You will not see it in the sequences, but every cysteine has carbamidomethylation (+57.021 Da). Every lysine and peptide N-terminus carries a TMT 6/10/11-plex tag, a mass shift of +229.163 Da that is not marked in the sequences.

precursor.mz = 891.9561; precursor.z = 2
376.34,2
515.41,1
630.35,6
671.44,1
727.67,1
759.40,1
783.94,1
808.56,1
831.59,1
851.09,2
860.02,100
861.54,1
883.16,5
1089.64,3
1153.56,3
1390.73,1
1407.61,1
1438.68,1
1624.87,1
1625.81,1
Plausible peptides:
1) VGEDEEQM[+15.9949]MIK (uncertain, 55%)
2) VGEDEEQMM[+15.9949]IK (outside chance, 35%)
Positional isomers that this scan does not fully resolve.
Protein match: Methyl-CpG-binding domain protein 4 (MBD4, O95243)
Position in protein: 46-56
Observed mass: 1781.898 Da
Fragment matches (first sequence): 376.34 [y1], 515.41 [b3], 630.35 [b4], 759.40 [b5], 883.16 [p-H2O(2+)], 1153.56 [y7], 1407.61 [b10]

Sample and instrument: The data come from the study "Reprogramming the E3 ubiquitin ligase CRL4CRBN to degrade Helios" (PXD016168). Sample source (organism): Homo sapiens. Recorded for this sample: run type: fraction series; strain: Jurkat; material: cells; health: T-cell acute lymphoblastic leukemia cell line; time: 4 hours; tmt channels: vehicle (DMSO) x3, ALV1 1 µM, ALV2 1 µM; fraction: 8. Cleaved with trypsin. Fragmentation was carried out by CID, with Orbitrap Fusion Lumos as the instrument. The fragment scans are low resolution (about ±0.5 m/z).